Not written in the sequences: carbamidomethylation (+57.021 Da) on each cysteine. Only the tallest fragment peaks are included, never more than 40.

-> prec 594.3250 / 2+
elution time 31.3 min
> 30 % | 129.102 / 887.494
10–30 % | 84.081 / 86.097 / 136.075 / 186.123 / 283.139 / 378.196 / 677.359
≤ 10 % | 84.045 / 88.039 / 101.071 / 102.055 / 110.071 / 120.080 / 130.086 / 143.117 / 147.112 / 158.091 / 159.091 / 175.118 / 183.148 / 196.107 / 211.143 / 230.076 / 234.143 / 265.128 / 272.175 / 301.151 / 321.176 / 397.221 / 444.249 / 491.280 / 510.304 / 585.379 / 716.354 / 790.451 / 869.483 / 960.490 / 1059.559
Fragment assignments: y1 (147.112), y2 (234.143), y3 (321.176), y4 (378.196), y5 (491.280), y6 (677.359), y8 (887.494), y8++ (444.249), b3 (301.151), y1-H2O (129.102), y1-NH3 (130.086), y8-H2O (869.483), b3-H2O (283.139), a1 (88.039), internal PIW (397.221), internal PIWL (510.304), imm. K-NH3 (84.081), imm. L/I (86.097), imm. W (159.091)
Candidate peptides:
1. DGKPIWLGSSK (99%)
Molecular formula: C54H86N14O16 | Precursor mass error: +0.7 ppm | Bonds covered: 7 of 10 | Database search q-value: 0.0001 | Protein: Large ribosomal subunit protein eL24-related N-terminal domain-containing protein (PHATRDRAFT_19152, B7FUP5) | Taxon: Phaeodactylum tricornutum | Order not shown by the fragments: D1-K3, P4-I5

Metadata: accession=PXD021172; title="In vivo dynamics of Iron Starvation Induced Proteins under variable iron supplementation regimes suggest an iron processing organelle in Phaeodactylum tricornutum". The sample analysed here came from Phaeodactylum tricornutum. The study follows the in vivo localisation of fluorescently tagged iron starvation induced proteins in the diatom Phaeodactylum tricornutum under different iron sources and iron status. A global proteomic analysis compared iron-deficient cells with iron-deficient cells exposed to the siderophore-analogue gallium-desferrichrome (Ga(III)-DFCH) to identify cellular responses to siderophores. Sample details: material: cells. For digestion, trypsin was used. Data acquired on Q Exactive Plus.